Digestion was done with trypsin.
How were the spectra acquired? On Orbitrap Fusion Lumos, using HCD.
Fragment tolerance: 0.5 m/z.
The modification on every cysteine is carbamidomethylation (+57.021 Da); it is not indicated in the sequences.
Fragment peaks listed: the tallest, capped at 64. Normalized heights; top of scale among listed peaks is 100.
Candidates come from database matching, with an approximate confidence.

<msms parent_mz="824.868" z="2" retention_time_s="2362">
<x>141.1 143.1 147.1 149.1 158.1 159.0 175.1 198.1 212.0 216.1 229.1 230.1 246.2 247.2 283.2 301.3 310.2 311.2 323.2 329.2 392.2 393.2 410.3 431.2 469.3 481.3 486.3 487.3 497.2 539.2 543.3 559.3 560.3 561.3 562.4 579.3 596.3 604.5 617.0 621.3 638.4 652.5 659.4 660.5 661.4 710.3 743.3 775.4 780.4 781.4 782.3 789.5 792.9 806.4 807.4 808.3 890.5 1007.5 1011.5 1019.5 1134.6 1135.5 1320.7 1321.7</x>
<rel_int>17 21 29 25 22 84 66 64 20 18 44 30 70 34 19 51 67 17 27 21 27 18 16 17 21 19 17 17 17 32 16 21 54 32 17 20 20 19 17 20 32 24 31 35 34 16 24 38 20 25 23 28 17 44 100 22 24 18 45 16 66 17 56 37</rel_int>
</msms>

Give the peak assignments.
147.1 is y(1), 310.2 is y(2), 539.2 is y(4), 638.4 is y(5), 775.4 is y(6), 890.5 is y(7), 1019.5 is y(8), 1134.6 is y(9), 1320.7 is y(10), 216.1 is b(3), 329.2 is b(4), 1011.5 is b(9), 621.3 is y(5)-NH3, 141.1 is b(2)-H2O, 198.1 is b(3)-H2O, 497.2 is b(5)-H2O, 301.3 is a(4), 1135.5 is y(9) 13C, 1321.7 is y(10) 13C

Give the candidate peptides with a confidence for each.
GTGLWDEDHVNDYK (99%)

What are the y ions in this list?
y1, y2, y4, y5, y6, y7, y8, y9 and y10.

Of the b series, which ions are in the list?
b3, b4 and b9.

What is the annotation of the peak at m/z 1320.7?
m/z 1320.7 is assigned as y(10), that is, the last 10 residues (WDEDHVNDYK), charge 1+.